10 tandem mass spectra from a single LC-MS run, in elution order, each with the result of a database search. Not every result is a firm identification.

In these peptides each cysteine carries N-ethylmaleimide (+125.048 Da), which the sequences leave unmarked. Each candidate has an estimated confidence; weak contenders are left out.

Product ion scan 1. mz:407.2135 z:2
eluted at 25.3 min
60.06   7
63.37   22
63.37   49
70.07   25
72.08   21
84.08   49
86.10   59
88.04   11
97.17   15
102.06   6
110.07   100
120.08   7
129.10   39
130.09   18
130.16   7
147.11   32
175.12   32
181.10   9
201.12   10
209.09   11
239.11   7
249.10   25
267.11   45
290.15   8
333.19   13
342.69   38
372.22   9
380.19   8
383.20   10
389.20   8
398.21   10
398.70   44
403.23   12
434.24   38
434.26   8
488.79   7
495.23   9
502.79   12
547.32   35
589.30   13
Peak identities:
| m/z | ion |
|---|---|
| 175.12 | y1+ +R |
| 333.19 | y3+ +GT |
| 434.24 | y4+ +T |
| 547.32 | y5+ +L |
| 342.69 | y6++ +H |
| 267.11 | b2+ +[+42.0106]-SH |
| 380.19 | b3+ +L |
| 249.10 | b2-H2O+ |
| 102.06 | a1+ |
| 239.11 | a2+ |
| 398.21 | precursor-H2O++ |
| 398.70 | precursor-NH3++ |
| 86.10 | immonium L/I |
| 110.07 | immonium H |
Rank 1: [+42.0106]-SHLTGTR [0.85]
Elemental formula: C33H56N12O12
Mass error: -2.0 ppm
Explained intensity: 52%
Taxon: Drosophila melanogaster
Observed mass: 812.412 Da
Order not fixed by the main ion series: G5-T6

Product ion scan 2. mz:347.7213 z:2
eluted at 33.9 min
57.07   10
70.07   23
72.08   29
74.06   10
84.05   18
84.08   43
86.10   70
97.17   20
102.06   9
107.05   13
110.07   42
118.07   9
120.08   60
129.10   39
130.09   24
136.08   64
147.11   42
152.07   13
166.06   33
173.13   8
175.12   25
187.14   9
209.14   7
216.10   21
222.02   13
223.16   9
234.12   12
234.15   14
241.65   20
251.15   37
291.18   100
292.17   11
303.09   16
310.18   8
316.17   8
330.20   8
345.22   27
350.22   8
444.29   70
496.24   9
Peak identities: no assignments
Rank 1: unidentified
Observed mass: 693.428 Da

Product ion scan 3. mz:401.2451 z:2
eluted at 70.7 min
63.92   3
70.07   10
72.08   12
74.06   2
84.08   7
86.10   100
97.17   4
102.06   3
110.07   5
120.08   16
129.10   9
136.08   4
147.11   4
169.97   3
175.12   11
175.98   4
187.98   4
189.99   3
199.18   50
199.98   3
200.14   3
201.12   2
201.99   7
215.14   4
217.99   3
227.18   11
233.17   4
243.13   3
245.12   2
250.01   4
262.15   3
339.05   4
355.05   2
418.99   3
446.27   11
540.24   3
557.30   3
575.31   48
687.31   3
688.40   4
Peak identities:
| m/z | ion |
|---|---|
| 175.12 | y1+ +R |
| 262.15 | y2+ +S |
| 446.27 | y4+ +AI |
| 575.31 | y5+ +E |
| 688.40 | y6+ +I |
| 227.18 | b2+ +LI |
| 245.12 | y2-NH3+ |
| 557.30 | y5-H2O+ |
| 199.18 | a2+ |
| 201.12 | internal IS |
| 215.14 | internal IE-CO |
| 243.13 | internal IE |
| 86.10 | immonium L/I |
| 102.06 | immonium E |
Rank 1: LIEAISR [0.70]; alternatively LLELASR [0.10]
The evidence is split between these peptides.
Observed mass: 800.476 Da

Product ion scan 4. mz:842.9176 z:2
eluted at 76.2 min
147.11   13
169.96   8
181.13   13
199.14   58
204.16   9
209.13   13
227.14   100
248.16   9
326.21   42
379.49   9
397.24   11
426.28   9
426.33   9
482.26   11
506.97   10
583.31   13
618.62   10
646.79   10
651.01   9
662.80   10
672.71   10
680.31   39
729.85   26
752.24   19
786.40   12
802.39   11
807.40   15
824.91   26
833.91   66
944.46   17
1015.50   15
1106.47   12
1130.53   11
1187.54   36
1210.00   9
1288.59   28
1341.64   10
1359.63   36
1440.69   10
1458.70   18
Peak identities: no assignments
Rank 1: unidentified
Observed mass: 1683.821 Da

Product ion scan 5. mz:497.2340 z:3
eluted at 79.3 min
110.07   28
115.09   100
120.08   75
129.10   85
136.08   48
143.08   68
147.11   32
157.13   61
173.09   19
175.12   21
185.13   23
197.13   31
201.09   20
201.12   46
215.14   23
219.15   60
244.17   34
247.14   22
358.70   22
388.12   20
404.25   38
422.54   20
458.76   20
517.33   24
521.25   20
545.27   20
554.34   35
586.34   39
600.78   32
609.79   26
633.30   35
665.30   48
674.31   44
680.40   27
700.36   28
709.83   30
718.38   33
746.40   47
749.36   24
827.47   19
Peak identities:
| m/z | ion |
|---|---|
| 147.11 | y1+ +K |
| 545.27 | y9++ |
| 609.79 | y10++ +E |
| 674.31 | y11++ +E |
| 709.83 | y12++ +A |
| 143.08 | b2+ +AA |
| 129.10 | y1-H2O+ |
| 201.12 | y2-NH3+ |
| 600.78 | y10-H2O++ |
| 665.30 | y11-H2O++ |
| 115.09 | a2+ |
Rank 1: AAEEEEAEERQAK [0.65]
Observed mass: 1488.680 Da

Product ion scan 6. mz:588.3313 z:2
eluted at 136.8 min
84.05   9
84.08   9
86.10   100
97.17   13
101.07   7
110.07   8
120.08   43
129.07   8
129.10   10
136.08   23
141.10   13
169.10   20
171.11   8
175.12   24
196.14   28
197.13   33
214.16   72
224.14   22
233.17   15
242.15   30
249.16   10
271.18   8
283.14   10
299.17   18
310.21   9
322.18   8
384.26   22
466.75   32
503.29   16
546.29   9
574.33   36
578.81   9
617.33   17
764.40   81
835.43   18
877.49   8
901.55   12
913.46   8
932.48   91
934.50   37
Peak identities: no assignments
Rank 1: no peptide assigned
Observed mass: 1174.648 Da

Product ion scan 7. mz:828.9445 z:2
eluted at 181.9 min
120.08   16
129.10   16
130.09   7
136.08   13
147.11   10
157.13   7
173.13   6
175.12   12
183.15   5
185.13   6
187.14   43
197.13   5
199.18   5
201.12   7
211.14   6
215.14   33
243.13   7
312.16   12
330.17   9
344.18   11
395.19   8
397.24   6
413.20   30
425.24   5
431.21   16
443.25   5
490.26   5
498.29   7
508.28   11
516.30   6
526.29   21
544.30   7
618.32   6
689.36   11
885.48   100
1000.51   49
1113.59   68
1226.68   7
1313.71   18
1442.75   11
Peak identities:
| m/z | ion |
|---|---|
| 147.11 | y1+ +K |
| 544.30 | y4+ +LHM[+15.9949] |
| 1442.75 | y13+ |
| 215.14 | b2+ +TI |
| 1113.59 | b11+ |
| 1226.68 | b12+ +L |
| 129.10 | y1-H2O+ |
| 130.09 | y1-NH3+ |
| 197.13 | b2-H2O+ |
| 187.14 | a2+ |
| 312.16 | internal PVD |
Rank 1: TIAAM[+15.9949]PVDVAKLHM[+15.9949]K [0.50]
Observed mass: 1655.874 Da

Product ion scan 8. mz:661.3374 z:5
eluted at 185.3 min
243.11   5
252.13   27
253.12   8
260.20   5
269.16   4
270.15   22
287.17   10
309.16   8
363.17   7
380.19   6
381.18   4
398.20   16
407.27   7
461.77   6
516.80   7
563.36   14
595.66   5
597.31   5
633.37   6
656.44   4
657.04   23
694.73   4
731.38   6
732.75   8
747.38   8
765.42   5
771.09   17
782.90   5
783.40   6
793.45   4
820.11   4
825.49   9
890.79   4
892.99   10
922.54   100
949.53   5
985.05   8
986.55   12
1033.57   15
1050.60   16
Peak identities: no assignments
Rank 1: unassigned
Observed mass: 3301.651 Da

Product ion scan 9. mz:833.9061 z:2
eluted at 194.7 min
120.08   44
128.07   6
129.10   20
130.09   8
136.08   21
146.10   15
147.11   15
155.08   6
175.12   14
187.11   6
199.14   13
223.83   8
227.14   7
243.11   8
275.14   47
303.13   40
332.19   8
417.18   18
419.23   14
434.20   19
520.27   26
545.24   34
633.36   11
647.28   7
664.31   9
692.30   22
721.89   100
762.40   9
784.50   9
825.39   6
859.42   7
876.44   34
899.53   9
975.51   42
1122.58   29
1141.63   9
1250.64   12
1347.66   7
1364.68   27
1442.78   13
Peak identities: no assignments
Rank 1: unidentified
Observed mass: 1665.798 Da

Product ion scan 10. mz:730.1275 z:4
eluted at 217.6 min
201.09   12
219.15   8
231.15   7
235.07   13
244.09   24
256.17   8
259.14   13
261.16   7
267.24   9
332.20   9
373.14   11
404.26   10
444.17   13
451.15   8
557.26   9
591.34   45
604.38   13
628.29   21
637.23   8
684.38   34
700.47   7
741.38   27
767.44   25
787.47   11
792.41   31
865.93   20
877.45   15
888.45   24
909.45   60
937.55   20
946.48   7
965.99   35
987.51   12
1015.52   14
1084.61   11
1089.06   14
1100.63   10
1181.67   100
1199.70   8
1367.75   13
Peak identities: no assignments
Rank 1: none found
Observed mass: 2916.481 Da

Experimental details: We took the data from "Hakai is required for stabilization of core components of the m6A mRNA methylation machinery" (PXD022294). The biological material was derived from Drosophila melanogaster. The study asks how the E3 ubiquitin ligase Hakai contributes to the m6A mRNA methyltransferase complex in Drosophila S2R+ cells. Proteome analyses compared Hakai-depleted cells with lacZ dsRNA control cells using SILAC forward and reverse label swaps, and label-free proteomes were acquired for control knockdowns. S2R+ cells depleted by dsRNA over 6 days, MG132 for 6 h before RIPA lysis; SILAC heavy/light lysates mixed 1:1, in-gel trypsin digestion, C18 StageTips; LC-MS/MS on Q Exactive Plus, MaxQuant quantification. The sample: strain: S2R+; material: cells; genotype: control knockdown (lacZ dsRNA). Digestion was done with trypsin. Instrument = Q Exactive Plus; fragmentation = HCD.